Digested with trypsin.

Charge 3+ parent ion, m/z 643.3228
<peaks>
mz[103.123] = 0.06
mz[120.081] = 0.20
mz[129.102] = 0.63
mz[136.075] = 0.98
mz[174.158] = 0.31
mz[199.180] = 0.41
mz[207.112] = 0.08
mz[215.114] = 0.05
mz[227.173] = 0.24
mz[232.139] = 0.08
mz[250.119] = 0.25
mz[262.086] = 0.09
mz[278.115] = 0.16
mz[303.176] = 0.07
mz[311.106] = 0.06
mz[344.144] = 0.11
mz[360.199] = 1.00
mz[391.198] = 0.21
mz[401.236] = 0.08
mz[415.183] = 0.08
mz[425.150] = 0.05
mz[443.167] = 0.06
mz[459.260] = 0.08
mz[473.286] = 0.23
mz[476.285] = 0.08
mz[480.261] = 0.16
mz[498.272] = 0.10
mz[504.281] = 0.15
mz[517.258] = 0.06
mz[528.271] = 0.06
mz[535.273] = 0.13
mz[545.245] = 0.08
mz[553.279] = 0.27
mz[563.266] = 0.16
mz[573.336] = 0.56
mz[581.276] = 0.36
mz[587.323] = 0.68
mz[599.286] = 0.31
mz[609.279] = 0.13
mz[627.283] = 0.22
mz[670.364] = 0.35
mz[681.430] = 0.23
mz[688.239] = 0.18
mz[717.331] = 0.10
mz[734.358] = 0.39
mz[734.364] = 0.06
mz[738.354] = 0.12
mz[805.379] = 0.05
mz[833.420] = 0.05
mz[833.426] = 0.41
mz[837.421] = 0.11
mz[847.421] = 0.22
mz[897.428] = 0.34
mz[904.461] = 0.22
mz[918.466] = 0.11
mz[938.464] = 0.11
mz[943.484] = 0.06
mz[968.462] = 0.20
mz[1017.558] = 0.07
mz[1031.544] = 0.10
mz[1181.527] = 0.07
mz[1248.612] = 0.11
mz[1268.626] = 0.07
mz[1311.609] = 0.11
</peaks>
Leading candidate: ILNYIDDLAYM[Oxidation]NIGAGR
Reliability: 99%
Modified residues: oxidation on M11
Formula: C85H134N22O27S
Theoretical neutral mass: 1926.9509 Da
Error: -2.3 ppm
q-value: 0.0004
Measured neutral mass: 1926.947 Da
Stretches of unproven order: N3-Y4, G16-R17
Annotation:
360.199 y4
136.075 immonium Y
587.323 y6
833.426 y8-CH4SO
199.180 a2
670.364 y7-CH4SO
897.428 y8
227.173 b2
473.286 y5
904.461 y9-CH4SO
847.421 b7
391.198 LNY internal
968.462 y9
504.281 b4
344.144 IDD internal
1311.609 y12
717.331 y7-NH3
1031.544 b9
476.285 a4
232.139 y2
415.183 DDLA internal
303.176 y3
734.364 y7
943.484 b8-NH3
215.114 y2-NH3
425.150 YM[Oxidation]N internal